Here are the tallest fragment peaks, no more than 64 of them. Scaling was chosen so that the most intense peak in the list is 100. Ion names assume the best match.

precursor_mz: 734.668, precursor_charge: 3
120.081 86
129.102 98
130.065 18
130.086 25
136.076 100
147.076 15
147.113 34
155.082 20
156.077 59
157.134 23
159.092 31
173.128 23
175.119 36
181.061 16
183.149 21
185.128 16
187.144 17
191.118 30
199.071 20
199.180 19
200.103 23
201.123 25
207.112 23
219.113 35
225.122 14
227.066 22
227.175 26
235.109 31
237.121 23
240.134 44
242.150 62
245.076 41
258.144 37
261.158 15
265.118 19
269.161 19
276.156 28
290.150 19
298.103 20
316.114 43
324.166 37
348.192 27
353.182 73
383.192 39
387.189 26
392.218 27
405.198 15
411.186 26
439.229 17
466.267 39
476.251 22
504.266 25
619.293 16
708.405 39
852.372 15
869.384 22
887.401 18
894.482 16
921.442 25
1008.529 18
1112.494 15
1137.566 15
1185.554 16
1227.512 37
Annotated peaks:
- immonium F, 120.081
- y1-H2O, 129.102
- y1-NH3, 130.086
- immonium Y, 136.076
- y1, 147.113
- immonium W, 159.092
- b2-H2O, 227.066
- b2, 245.076
- y2-H2O, 258.144
- y2, 276.156
- internal-AFA, 290.150
- b3-H2O, 298.103
- b3, 316.114
- y3-H2O, 387.189
- y3, 405.198
- b4-H2O, 411.186
- internal-FAEK, 476.251
- y4, 504.266
- y5, 619.293
- y7, 869.384
- y15 2+, 887.401
- y9, 1112.494
- y10, 1227.512
Ranking:
* EDAIAFAEKN(+0.98)GWSYDVEEK - high
Matched intensity: 42%
Backbone bonds with an ion: 11 of 18
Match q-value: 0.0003
Observed mass: 2200.982 Da

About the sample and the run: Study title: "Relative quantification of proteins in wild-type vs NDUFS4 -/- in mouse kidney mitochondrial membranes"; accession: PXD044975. Sample source (organism): Mus musculus. The sample: material: kidney mitochondrial membranes; genotype: wild type; health: healthy; time: age 4-5 weeks. enzyme=trypsin. Measured on Q Exactive HF (HCD).